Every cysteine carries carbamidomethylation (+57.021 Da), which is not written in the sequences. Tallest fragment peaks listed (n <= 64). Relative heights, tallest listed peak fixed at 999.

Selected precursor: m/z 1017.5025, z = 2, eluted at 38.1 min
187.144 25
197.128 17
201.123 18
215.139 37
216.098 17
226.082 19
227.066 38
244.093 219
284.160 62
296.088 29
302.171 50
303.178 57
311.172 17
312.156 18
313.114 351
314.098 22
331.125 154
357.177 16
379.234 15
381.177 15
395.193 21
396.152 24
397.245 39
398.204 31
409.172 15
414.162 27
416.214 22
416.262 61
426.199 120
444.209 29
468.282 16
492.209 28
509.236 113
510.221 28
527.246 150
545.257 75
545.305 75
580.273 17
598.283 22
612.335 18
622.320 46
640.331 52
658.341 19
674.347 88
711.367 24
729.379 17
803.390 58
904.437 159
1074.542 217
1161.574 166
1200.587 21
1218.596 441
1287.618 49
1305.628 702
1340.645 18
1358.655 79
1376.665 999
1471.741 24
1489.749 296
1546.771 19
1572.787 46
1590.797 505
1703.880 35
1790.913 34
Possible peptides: {"DQSITIASGSGLTEEEIQR": 0.99}
Chemical formula: C83H140N24O35
Intensity explained: 91%
Bonds covered: 15 of 18
Source protein: Iron-sulfur cluster biogenesis chaperone, mitochondrial (CTHT_0033740, G0S5V3)
Organism: Chaetomium thermophilum
Neutral mass: 2032.990 Da
Explained peaks:
- 1376.67: y13
- 1305.63: y12
- 1590.80: y15
- 1218.60: y11
- 313.11: b3-H2O
- 1489.75: y14
- 244.09: b2
- 1074.54: y9
- 1161.57: y10
- 904.44: y7
- 331.13: b3
- 527.25: b5-H2O
- 426.20: b4-H2O
- 674.35: y5
- 1358.66: y13-H2O
- 545.31: y4
- 545.26: b5
- 284.16: internal-SIT-H2O
- 416.26: y3
- 803.39: y6
- 303.18: y2
- 640.33: b6-H2O
- 302.17: internal-SIT
- 1287.62: y12-H2O
- 1572.79: y15-H2O
- 227.07: b2-NH3
- 215.14: internal-IT
- 1703.88: y16
- 1790.91: y17
- 444.21: b4
- 187.14: internal-IT-CO
- 1471.74: y14-H2O
- 711.37: b7-H2O
- 416.21: a4
- 314.10: b3-NH3
- 1200.59: y11-H2O
- 226.08: b2-H2O
- 658.34: b6
- 201.12: internal-SI
- 729.38: b7
- 197.13: internal-IT-H2O
- 216.10: a2

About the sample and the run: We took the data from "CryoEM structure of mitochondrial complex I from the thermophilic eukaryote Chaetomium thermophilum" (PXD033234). Sample origin: Thermochaetoides thermophila. Experimental condition: material: purified mitochondrial complex I. Enzyme: trypsin. The instrument was Orbitrap Fusion Lumos, and the fragmentation method was HCD.